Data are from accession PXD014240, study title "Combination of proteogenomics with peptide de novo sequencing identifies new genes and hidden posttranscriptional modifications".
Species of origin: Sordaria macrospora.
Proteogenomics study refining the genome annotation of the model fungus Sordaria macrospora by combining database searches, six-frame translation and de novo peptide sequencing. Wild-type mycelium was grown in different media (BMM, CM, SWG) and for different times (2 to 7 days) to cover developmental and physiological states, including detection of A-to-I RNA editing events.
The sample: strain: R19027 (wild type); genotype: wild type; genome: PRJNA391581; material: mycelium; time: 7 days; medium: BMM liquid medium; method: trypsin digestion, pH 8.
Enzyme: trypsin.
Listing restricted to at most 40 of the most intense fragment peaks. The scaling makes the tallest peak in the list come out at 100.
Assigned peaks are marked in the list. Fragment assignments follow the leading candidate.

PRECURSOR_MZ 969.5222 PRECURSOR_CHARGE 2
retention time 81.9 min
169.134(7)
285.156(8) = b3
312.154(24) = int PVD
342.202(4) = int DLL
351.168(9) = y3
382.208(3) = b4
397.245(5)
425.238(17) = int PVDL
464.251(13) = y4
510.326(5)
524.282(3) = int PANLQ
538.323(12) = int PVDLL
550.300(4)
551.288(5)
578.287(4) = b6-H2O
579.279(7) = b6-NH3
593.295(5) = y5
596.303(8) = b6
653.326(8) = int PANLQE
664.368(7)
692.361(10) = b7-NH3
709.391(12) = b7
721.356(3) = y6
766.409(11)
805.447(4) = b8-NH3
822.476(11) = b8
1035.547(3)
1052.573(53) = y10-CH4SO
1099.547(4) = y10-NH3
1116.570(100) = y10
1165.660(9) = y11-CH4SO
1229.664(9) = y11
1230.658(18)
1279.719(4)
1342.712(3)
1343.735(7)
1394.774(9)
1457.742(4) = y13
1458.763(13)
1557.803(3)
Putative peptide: LGNPVDLLPANLQEIGM[+15.9949]K (99%)
Molecular formula: C85H144N22O27S | Precursor mass error: +0.3 ppm | Explained intensity: 77% | Backbone bonds with an ion: 10 of 17 | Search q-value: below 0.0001 | Protein match: S-adenosyl-L-methionine-dependent methyltransferase (SMACR_06301, A0A8S8Z9E5) | Neutral mass: 1937.030 Da